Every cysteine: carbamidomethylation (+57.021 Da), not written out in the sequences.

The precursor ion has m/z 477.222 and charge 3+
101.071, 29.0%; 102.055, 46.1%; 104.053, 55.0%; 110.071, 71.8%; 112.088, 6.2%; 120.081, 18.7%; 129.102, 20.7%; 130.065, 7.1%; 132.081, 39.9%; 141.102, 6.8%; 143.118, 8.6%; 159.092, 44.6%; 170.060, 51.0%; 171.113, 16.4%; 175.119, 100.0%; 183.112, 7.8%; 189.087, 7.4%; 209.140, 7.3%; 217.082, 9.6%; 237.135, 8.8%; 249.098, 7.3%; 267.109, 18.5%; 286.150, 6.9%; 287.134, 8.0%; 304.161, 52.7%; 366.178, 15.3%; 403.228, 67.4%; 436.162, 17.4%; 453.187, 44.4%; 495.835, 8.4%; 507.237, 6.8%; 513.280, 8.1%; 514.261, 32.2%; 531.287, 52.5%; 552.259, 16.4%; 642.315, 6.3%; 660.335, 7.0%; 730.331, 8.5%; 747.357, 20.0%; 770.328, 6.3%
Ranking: {"WEHVMSEQVER": "99%"}
Chemical formula: C61H92N18O20S | Calculated monoisotopic mass: 1428.6456 Da | Explained intensity: 78% | Backbone bonds with an ion: 8 of 10 | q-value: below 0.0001 | Stretches of unproven order: W1-H3
Assignments:
101.071: imm(Q)
102.055: imm(E)
104.053: imm(M)
110.071: imm(H)
112.088: imm(R-17)
159.092: imm(W)
175.119: y1
189.087: SE-28 internal
209.140: HV-28 internal
217.082: SE internal
237.135: HV internal
249.098: EH-18 internal
267.109: EH internal
286.150: y2-18
287.134: y2-17
304.161: y2
366.178: EHV internal
403.228: y3
453.187: b3
513.280: y4-18
514.261: y4-17
531.287: y4
552.259: b4
642.315: y5-18
660.335: y5
730.331: y6-17
747.357: y6
770.328: b6

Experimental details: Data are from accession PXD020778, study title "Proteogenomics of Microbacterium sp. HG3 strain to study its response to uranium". The sample under study is from Microbacterium sp. Conditions of this sample: strain: HG3. Proteolysis was carried out with trypsin. The measurements were made on Q Exactive HF.